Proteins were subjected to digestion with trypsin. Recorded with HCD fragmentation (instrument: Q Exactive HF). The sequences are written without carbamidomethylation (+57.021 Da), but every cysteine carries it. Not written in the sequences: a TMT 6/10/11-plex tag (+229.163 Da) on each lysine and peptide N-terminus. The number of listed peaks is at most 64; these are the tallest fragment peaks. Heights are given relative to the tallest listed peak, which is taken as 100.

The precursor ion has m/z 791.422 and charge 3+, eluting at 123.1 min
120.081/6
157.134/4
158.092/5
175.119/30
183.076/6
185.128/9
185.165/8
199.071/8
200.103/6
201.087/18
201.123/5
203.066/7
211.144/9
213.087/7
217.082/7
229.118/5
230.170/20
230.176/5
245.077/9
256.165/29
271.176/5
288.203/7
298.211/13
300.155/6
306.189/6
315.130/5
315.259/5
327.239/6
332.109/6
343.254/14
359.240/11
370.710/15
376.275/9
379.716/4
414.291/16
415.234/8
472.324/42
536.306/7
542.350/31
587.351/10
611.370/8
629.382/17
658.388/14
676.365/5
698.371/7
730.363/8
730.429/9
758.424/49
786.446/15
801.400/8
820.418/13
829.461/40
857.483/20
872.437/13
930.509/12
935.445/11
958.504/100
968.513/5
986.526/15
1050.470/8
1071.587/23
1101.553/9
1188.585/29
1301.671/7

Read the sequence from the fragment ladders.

Neutral precursor mass: 2371.244 Da, from m/z 791.422 at charge 3+.

y ions, from the C-terminus, starting at water plus a proton (19.018):
y1 175.119: +156.101 = R
y2 288.203: +113.084 = L/I
y3 359.240: +71.037 = A
y4 472.324: +113.084 = L/I
y5 587.351: +115.027 = D
y6 658.388: +71.037 = A
y7 786.446: +128.058 = Q
y8 857.483: +71.037 = A
y9 986.526: +129.043 = E
y10 1101.553: +115.027 = D
y11 1188.585: +87.032 = S
y12 1301.671: +113.086 = L/I
What is left from the last y ion to MH+: 1070.58 = a stretch that the mass alone does not identify

b ladder from the N-terminus, baseline proton = 1.007:
b1 343.254: +342.247 = L/I with the terminal +229.16
b2 414.291: +71.037 = A
b3 542.350: +128.059 = Q
b4 629.382: +87.032 = S
b5 758.424: +129.042 = E
b6 829.461: +71.037 = A
b7 958.504: +129.043 = E
b8 1071.587: +113.083 = L/I

The matching peptide is IAQSEAELISDEAQADLALR; 2371.243 Da is its calculated mass. The mass differences alone cannot distinguish L from I.

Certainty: 0.99
Labelled peaks: {"y1": 175.119, "y2": 288.203, "y3": 359.240, "y4": 472.324, "y5": 587.351, "y6": 658.388, "y7": 786.446, "y8": 857.483, "y9": 986.526, "y10": 1101.553, "y11": 1188.585, "y12": 1301.671, "y16^2": 872.437, "b1": 343.254, "b2": 414.291, "b3": 542.350, "b4": 629.382, "b5": 758.424, "b6": 829.461, "b7": 958.504, "b8": 1071.587, "y1-NH3": 158.092, "y2-NH3": 271.176, "y9-H2O": 968.513, "b4-H2O": 611.370, "a1": 315.259, "a5": 730.429, "a7": 930.509, "internal-LA-CO": 157.134, "internal-EA-H2O": 183.076, "internal-LA": 185.128, "internal-SE-H2O": 199.071, "internal-AQ": 200.103, "internal-EA": 201.087, "internal-IS": 201.123, "internal-SD": 203.066, "internal-SE": 217.082, "internal-DL": 229.118, "internal-DE": 245.077, "internal-LAL": 298.211, "internal-ADL": 300.155, "internal-QAD": 315.130, "internal-SDE": 332.109, "tag ion": 230.170}